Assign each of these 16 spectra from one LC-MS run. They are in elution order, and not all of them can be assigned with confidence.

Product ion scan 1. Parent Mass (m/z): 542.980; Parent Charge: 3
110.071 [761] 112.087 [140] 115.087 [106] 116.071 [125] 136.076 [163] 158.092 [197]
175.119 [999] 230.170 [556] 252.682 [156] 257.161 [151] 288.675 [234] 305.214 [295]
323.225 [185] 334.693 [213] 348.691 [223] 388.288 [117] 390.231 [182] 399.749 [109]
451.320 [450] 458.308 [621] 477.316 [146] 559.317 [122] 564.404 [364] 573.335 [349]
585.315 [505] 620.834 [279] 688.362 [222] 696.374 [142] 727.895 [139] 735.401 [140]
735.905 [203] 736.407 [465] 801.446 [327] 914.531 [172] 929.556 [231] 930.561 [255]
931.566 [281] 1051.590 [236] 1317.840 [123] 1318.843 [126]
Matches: {"(tmtpro)-RDHIIDDALVR": 0.99}
Mods: a TMTpro tag on the N-terminus
Chemical formula: C64[13C]7H120N20[15N]2O21
Calculated mass: 1625.9174 Da
Taxon: Homo sapiens
Interpreted peaks:
110.07	immonium H
112.09	immonium R-NH3
158.09	y1-NH3
175.12	y1
257.16	y2-NH3
288.68	b2++
305.21	intact tag
348.69	b3-NH3++
458.31	y4
559.32	b2-NH3
573.34	y5
585.32	b7++
620.83	b8++
688.36	y6
696.37	b3-NH3
801.45	y7
914.53	y8
1051.59	y9

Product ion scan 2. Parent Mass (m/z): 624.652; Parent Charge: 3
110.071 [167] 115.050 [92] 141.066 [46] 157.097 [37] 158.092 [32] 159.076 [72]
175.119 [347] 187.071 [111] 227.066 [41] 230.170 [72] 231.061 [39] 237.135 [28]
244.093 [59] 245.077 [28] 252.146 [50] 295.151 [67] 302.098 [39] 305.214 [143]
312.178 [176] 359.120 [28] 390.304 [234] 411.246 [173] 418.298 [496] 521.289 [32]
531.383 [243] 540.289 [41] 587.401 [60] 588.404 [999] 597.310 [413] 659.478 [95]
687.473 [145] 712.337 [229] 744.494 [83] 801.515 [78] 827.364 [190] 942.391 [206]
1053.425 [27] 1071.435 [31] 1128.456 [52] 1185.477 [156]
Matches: {"(tmtpro)-ILGVGGEDDDGEVHR": 0.99}
Mods: a TMTpro tag on the N-terminus
Chemical formula: C72[13C]7H127N21[15N]2O29
Calculated mass: 1870.9346 Da
Taxon: Homo sapiens
Interpreted peaks:
110.07	immonium H
115.05	GG internal
157.10	GV internal
158.09	y1-NH3
159.08	GE-CO internal
175.12	y1
187.07	GE internal
227.07	ED-H2O internal
231.06	DD internal
237.14	VH internal
244.09	GGE internal
245.08	ED internal
295.15	y2-NH3
302.10	GED internal
305.21	intact tag
312.18	y2
359.12	GGED internal
390.30	a1
411.25	y3
418.30	b1
531.38	b2
540.29	y4
588.40	b3
597.31	y5
659.48	a4
687.47	b4
712.34	y6
744.49	b5
801.52	b6
827.36	y7
942.39	y8
1053.43	y9-H2O
1071.44	y9
1128.46	y10
1185.48	y11

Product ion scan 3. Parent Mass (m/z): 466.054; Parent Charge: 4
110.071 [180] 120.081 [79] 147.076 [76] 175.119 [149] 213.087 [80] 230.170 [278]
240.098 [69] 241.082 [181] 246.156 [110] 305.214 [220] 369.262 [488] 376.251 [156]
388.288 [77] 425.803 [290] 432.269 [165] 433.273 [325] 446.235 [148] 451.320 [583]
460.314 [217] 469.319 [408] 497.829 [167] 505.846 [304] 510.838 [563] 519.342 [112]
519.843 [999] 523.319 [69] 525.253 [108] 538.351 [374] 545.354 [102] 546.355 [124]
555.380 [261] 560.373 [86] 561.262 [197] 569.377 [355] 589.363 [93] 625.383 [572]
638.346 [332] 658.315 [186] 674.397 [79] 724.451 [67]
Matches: {"(tmtpro)-K(tmtpro)ISTVVSSK(tmtpro)": 0.99}
Mods: a TMTpro tag on the N-terminus, a TMTpro tag on K1 and a TMTpro tag on K9
Chemical formula: C65[13C]21H152N14[15N]6O23
Calculated mass: 1860.1866 Da
Taxon: Homo sapiens
Interpreted peaks:
305.21	intact tag
369.26	b1++
425.80	b2++
451.32	y1
460.31	b3-H2O++
469.32	b3++
510.84	b4-H2O++
519.84	b4++
538.35	y2
560.37	b5-H2O++
569.38	b5++
625.38	y3
724.45	y4

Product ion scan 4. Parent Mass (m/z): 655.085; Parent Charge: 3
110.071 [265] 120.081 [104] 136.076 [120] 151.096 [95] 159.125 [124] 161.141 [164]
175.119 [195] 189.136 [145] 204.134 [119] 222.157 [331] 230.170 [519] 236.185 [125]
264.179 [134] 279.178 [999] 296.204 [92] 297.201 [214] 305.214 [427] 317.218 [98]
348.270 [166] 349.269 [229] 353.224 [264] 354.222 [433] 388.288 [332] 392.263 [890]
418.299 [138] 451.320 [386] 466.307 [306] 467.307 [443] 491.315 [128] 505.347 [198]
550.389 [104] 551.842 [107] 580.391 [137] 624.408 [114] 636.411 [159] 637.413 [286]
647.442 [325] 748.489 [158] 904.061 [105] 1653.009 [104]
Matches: {"(tmtpro)-TK(tmtpro)YTITPVK(tmtpro)": 0.90}
Mods: a TMTpro tag on the N-terminus, a TMTpro tag on K2 and a TMTpro tag on K9
Chemical formula: C73[13C]21H158N14[15N]6O23
Calculated mass: 1962.2335 Da
Taxon: Homo sapiens
Interpreted peaks:
136.08	immonium Y
305.21	intact tag
451.32	y1
550.39	y2
551.84	b4++
647.44	y3
748.49	y4

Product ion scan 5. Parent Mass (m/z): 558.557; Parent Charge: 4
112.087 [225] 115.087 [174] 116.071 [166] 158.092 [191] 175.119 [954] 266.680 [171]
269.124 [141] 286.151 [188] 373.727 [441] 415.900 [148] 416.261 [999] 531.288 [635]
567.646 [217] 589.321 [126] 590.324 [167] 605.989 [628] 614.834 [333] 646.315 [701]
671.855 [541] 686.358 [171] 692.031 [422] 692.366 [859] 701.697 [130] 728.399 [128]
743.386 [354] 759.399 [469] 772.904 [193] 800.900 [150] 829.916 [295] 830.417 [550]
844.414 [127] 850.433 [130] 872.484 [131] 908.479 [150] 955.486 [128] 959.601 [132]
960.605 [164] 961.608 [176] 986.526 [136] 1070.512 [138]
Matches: {"(tmtpro)-ARVDVERDNLLDDLQR": 0.99}
Mods: a TMTpro tag on the N-terminus
Chemical formula: C87[13C]7H160N28[15N]2O32
Calculated mass: 2230.1990 Da
Taxon: Homo sapiens
Interpreted peaks:
112.09	immonium R-NH3
158.09	y1-NH3
175.12	y1
266.68	b2++
286.15	y2-NH3
373.73	b4++
415.90	b8+++
416.26	y3
531.29	y4
567.65	b12+++
605.99	b13+++
614.83	b8-NH3++
646.32	y5
671.86	b9-NH3++
728.40	b10-NH3++
743.39	y12++
759.40	y6
800.90	y13++
850.43	y14++
872.48	y7
908.48	b13++
986.53	y8

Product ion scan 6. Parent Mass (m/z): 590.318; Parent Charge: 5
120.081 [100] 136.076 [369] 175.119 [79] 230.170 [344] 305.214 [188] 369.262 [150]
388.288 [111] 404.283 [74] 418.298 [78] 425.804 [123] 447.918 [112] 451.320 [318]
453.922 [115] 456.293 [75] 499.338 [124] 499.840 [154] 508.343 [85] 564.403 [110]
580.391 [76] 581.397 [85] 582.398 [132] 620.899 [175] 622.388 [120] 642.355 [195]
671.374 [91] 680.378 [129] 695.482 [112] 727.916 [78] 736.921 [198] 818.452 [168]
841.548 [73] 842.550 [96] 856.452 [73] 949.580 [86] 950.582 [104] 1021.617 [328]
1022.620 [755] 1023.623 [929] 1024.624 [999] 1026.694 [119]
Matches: {"(tmtpro)-K(tmtpro)HPDADSLYVEEVDVGEIAPR": 0.90}
Mods: a TMTpro tag on the N-terminus and a TMTpro tag on K1
Chemical formula: C118[13C]14H209N29[15N]4O42
Calculated mass: 2946.5584 Da
Taxon: Homo sapiens
Interpreted peaks:
136.08	immonium Y
175.12	y1
305.21	intact tag
369.26	b1++
453.92	b7+++
456.29	y4
642.36	y6
671.37	b7-H2O++
680.38	b7++
727.92	b8-H2O++
736.92	b8++
818.45	b9++
856.45	y8

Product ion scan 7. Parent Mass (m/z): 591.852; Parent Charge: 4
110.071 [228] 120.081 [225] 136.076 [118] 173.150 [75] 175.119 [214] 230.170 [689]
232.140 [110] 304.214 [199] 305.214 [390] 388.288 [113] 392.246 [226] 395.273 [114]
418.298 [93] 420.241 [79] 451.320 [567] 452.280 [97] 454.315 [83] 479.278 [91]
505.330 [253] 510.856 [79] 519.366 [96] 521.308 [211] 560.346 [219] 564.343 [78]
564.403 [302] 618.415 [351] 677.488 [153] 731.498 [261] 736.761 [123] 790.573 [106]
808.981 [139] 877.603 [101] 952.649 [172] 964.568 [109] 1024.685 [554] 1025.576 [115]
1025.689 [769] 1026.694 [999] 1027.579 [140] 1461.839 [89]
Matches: {"(tmtpro)-K(tmtpro)AVLFC(cam)LSDDK(tmtpro)R": 0.75}
Interpreted peaks:
120.08	immonium F
175.12	y1
304.21	y2++
305.21	intact tag
454.32	b3++
510.86	b4++

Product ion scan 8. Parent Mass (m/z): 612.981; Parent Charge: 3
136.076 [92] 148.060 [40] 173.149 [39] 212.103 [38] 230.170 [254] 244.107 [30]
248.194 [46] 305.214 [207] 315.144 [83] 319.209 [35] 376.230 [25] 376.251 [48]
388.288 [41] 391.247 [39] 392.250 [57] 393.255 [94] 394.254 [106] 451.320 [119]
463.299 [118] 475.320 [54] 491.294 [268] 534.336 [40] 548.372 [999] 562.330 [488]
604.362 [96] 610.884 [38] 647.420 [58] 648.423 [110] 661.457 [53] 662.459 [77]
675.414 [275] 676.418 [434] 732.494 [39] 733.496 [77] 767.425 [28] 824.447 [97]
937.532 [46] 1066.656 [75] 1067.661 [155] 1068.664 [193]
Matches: {"(tmtpro)-AVEYGLIQPNQDGE": 0.90}
Mods: a TMTpro tag on the N-terminus
Chemical formula: C74[13C]7H126N18[15N]2O28
Calculated mass: 1835.9226 Da
Taxon: Homo sapiens
Interpreted peaks:
136.08	immonium Y
148.06	y1
305.21	intact tag
376.25	b1
475.32	b2
604.36	b3
767.43	b4
824.45	b5
937.53	b6

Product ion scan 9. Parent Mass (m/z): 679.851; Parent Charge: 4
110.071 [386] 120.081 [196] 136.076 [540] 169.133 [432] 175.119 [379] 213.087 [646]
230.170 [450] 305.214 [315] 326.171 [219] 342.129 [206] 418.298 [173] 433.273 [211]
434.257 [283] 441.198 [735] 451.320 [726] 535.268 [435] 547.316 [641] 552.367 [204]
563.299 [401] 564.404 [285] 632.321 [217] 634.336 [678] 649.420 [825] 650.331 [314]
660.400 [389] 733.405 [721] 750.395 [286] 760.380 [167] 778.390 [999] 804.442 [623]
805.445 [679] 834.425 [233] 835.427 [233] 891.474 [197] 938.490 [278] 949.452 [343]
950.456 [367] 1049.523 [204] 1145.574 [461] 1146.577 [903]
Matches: {"(tmtpro)-QNLYDLDEDDDGIASVPTK(tmtpro)": 0.90}
Mods: a TMTpro tag on the N-terminus and a TMTpro tag on K19
Chemical formula: C105[13C]14H188N24[15N]4O43
Calculated mass: 2715.3736 Da
Taxon: Homo sapiens
Interpreted peaks:
136.08	immonium Y
305.21	intact tag
433.27	b1
451.32	y1
547.32	b2
552.37	y2
649.42	y3
660.40	b3
805.45	b4-H2O
938.49	b5
Probable co-eluting peptide: (tmtpro)-EESQIPVDEVFFHR (3+), giving y1 175.12, b2 563.30, b3 650.33, b4 778.39, y6 834.43, b5 891.47, y7 949.45, y9 1145.57

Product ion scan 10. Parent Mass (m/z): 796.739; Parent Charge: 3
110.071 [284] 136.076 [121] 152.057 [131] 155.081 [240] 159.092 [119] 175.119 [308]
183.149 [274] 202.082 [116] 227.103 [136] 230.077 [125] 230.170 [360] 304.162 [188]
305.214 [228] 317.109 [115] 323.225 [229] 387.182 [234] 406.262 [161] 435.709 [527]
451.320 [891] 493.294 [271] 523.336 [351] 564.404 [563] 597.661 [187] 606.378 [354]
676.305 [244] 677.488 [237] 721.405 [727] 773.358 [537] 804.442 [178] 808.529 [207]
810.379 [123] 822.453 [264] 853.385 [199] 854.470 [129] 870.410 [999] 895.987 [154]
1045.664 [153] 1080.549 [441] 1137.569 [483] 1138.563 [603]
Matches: {"(tmtpro)-TSLDTSNDLGPLPPGWEER": 0.99}
Mods: a TMTpro tag on the N-terminus
Chemical formula: C98[13C]7H163N25[15N]2O36
Calculated mass: 2387.1930 Da
Taxon: Homo sapiens
Interpreted peaks:
155.08	GP internal
159.09	immonium W
175.12	y1
202.08	SN internal
230.08	ND internal
304.16	y2
305.21	intact tag
317.11	SND internal
387.18	y6++
406.26	b1
435.71	y7++
493.29	b2
606.38	b3
676.31	y5
721.41	b4
773.36	y6
804.44	b5-H2O
822.45	b5
853.39	y7-NH3
870.41	y7
1080.55	y9
1137.57	y10
1138.56	b8

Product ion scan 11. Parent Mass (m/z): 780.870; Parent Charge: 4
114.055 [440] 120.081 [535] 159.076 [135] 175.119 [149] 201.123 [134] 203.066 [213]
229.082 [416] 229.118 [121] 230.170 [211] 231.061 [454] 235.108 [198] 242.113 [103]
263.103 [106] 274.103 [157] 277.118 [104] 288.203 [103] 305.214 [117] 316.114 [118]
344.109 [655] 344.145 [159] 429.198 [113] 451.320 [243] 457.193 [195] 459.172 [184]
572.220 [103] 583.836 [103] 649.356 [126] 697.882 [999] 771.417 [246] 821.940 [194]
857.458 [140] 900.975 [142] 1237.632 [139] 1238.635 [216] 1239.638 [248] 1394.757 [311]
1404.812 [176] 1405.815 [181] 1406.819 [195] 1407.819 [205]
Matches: {"(ac)-ADDLDFETGDAGASATFPMQC(cam)SALRK(tmtpro)": 0.99}
Mods: acetylation on the N-terminus, carbamidomethylation on C21 and a TMTpro tag on K26
Chemical formula: C126[13C]7H207N33[15N]2O47S2
Calculated mass: 3119.4501 Da
Interpreted peaks:
114.06	b1
120.08	immonium F
159.08	TG internal
201.12	DL-CO internal
203.07	DD-CO internal
229.08	b2
229.12	DL internal
231.06	DD internal
235.11	DF-CO internal
263.10	DF internal
274.10	TGD internal
277.12	FE internal
305.21	intact tag
316.11	a3
344.11	b3
344.15	DDL internal
429.20	a4
451.32	y1
457.19	b4
459.17	DDLD internal
572.22	b5
583.84	y7++
649.36	y8++
697.88	y9++
771.42	y10++
821.94	y11++
857.46	y12++
900.98	y13++
1394.76	y9

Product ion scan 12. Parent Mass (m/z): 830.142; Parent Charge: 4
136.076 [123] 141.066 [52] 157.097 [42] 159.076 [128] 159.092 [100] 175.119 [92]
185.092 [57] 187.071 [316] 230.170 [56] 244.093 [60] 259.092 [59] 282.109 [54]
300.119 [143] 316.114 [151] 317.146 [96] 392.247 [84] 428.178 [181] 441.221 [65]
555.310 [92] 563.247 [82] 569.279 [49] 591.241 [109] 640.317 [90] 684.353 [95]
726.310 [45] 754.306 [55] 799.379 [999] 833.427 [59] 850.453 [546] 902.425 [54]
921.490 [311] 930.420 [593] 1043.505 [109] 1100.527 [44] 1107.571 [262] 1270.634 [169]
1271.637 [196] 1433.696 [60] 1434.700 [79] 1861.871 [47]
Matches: {"(tmtpro)-SYEDMIGEEVPSDQYYWAPLAQHER": 0.99}
Mods: a TMTpro tag on the N-terminus
Chemical formula: C142[13C]7H214N34[15N]2O48S
Calculated mass: 3316.5307 Da
Taxon: Homo sapiens
Interpreted peaks:
136.08	immonium Y
157.10	PS-CO internal
159.08	GE-CO internal
159.09	immonium W
175.12	y1
185.09	PS internal
187.07	GE internal
244.09	DQ internal
259.09	EE internal
282.11	PSD-H2O internal
300.12	PSD internal
316.11	GEE internal
392.25	b1
428.18	PSDQ internal
441.22	y3
555.31	b2
569.28	y4
591.24	PSDQY internal
640.32	y5
684.35	b3
754.31	PSDQYY internal
799.38	b4
833.43	y7-NH3
850.45	y7
902.43	a5
921.49	y8
930.42	b5
1043.51	b6
1100.53	b7
1107.57	y9
1270.63	y10
1271.64	y10 13C
1433.70	y11
1434.70	y11 13C

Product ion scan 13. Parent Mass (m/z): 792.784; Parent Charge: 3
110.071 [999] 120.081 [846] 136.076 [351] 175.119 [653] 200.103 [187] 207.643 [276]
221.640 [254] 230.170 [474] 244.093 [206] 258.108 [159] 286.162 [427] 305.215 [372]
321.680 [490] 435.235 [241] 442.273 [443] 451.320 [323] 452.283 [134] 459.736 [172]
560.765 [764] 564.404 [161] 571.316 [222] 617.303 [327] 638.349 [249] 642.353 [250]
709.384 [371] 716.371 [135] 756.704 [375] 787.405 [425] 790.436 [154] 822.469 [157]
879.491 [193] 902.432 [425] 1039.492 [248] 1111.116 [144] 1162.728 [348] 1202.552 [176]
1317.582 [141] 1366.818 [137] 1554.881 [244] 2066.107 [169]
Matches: {"(tmtpro)-FGEAIGMGFPVK(tmtpro)VPYR": 0.99}
Mods: a TMTpro tag on the N-terminus and a TMTpro tag on K12
Chemical formula: C100[13C]14H176N22[15N]4O26S
Calculated mass: 2375.3321 Da
Taxon: Homo sapiens
Interpreted peaks:
120.08	immonium F
136.08	immonium Y
175.12	y1
258.11	GEA internal
305.22	intact tag
435.24	y3
452.28	b1
638.35	b3
709.38	b4
822.47	b5
879.49	b6
1162.73	y7
1366.82	y9
1554.88	y11

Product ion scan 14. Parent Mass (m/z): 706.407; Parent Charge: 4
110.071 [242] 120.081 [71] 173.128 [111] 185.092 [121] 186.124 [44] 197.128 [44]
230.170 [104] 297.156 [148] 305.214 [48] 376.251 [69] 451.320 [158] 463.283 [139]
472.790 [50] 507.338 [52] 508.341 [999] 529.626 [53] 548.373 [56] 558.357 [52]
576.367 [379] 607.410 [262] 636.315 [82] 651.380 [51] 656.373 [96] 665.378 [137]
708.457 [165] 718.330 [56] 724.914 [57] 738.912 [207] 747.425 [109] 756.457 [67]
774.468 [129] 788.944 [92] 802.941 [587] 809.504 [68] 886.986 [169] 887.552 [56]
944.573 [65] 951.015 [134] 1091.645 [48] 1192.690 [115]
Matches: {"(tmtpro)-ASLPTLGFTHFQPAQLTTVGK(tmtpro)": 0.99}
Mods: a TMTpro tag on the N-terminus and a TMTpro tag on K21
Chemical formula: C118[13C]14H210N28[15N]4O35
Calculated mass: 2821.5987 Da
Taxon: Homo sapiens
Interpreted peaks:
110.07	immonium H
120.08	immonium F
297.16	QPA internal
305.21	intact tag
376.25	b1
451.32	y1
463.28	b2
508.34	y2
548.37	a3
558.36	b3-H2O
576.37	b3
607.41	y3
656.37	b10-H2O++
665.38	b10++
708.46	y4
738.91	b11++
756.46	b5-H2O
774.47	b5
802.94	b12++
809.50	y5
886.99	b14++
887.55	b6
944.57	b7
951.02	b15++
1091.65	b8
1192.69	b9

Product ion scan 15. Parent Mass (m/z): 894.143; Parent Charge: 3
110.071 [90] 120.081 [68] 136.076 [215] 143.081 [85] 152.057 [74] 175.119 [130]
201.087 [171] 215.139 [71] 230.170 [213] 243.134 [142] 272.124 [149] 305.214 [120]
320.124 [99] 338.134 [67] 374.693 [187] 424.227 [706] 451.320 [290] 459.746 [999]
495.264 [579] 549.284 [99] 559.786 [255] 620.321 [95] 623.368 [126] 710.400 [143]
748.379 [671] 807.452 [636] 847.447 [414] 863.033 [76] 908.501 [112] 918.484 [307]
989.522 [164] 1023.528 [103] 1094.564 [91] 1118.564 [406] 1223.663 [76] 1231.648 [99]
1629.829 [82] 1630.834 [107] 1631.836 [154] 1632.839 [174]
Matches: {"(tmtpro)-EDAQVAAEILEIADTPSGDK(tmtpro)": 0.99}
Mods: a TMTpro tag on the N-terminus and a TMTpro tag on K20
Chemical formula: C103[13C]14H192N24[15N]4O42
Calculated mass: 2679.4100 Da
Taxon: Homo sapiens
Interpreted peaks:
143.08	AA internal
201.09	AE internal
215.14	EI-CO internal
243.13	EI internal
272.12	AAE internal
305.21	intact tag
451.32	y1
549.28	b2
620.32	b3
623.37	y3
710.40	y4
748.38	b4
807.45	y5
847.45	b5
908.50	y6
918.48	b6
989.52	b7
1023.53	y7
1094.56	y8
1118.56	b8
1231.65	b9

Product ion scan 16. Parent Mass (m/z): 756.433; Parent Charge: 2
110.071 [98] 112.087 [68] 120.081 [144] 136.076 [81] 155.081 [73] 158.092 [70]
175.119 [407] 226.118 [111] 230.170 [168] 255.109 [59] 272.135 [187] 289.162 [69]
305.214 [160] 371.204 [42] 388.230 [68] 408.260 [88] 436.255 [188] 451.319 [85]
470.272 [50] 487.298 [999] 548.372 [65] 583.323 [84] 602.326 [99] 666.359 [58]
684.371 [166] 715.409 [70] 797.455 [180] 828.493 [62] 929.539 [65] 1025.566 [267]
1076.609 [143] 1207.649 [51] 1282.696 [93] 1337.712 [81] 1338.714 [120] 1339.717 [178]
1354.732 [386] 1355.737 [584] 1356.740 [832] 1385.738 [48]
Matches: {"(tmtpro)-MFTLLDVVNR": 0.99}
Mods: a TMTpro tag on the N-terminus
Chemical formula: C62[13C]7H115N15[15N]2O18S
Calculated mass: 1510.8502 Da
Taxon: Homo sapiens
Interpreted peaks:
112.09	immonium R-NH3
120.08	immonium F
158.09	y1-NH3
175.12	y1
272.14	y2-NH3
289.16	y2
305.21	intact tag
371.20	y3-NH3
388.23	y3
408.26	a1
436.26	b1
470.27	y4-NH3
487.30	y4
583.32	b2
602.33	y5
666.36	b3-H2O
684.37	b3
715.41	y6
797.46	b4
828.49	y7
929.54	y8
1025.57	b6
1076.61	y9

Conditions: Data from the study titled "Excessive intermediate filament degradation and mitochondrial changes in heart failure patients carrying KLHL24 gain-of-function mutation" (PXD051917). Sample species: Homo sapiens. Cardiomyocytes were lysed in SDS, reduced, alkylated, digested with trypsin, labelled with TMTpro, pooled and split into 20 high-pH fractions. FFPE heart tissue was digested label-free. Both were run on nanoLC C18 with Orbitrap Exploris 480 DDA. Digested with trypsin. Mass spectrometer: Orbitrap Exploris 480. Fragmentation method: HCD.